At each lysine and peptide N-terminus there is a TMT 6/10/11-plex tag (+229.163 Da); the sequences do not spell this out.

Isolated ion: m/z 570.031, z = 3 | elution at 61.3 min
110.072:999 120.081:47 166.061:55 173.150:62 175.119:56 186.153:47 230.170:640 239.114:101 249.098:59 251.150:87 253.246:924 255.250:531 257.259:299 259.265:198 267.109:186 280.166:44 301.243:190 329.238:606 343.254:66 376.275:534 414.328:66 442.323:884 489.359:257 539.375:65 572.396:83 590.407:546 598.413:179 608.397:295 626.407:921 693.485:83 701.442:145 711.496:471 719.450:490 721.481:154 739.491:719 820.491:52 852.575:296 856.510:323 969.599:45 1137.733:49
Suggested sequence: VLPSIIHETLK - 99%
PTMs: only the fixed ones
Matched intensity: 79%
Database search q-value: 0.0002
Residues whose order the peaks leave open: none
Annotated peaks:
110.072 999 imm(H)
120.081 47 ?
166.061 55 ?
173.150 62 ?
175.119 56 ?
186.153 47 ?
230.170 640 cleaved tag
239.114 101 int(HE-CO)
249.098 59 int(HE-H2O)
251.150 87 int(IH)
253.246 924 ?
255.250 531 ?
257.259 299 ?
259.265 198 ?
267.109 186 int(HE)
280.166 44 ?
301.243 190 a1
329.238 606 b1
343.254 66 ?
376.275 534 y1
414.328 66 a2
442.323 884 b2
489.359 257 y2
539.375 65 b3
572.396 83 y3-H2O
590.407 546 y3
598.413 179 a4
608.397 295 b4-H2O
626.407 921 b4
693.485 83 ?
701.442 145 y4-H2O
711.496 471 a5
719.450 490 y4
721.481 154 b5-H2O
739.491 719 b5
820.491 52 ?
852.575 296 b6
856.510 323 y5
969.599 45 y6
1137.733 49 ?

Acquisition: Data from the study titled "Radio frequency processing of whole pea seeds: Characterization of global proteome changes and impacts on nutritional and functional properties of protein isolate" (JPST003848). In terms of species, the sample is from Lathyrus oleraceus subsp. oleraceus. Sample conditions: material: seed protein isolate. Proteolysis was carried out with trypsin. MS instrument: Q Exactive.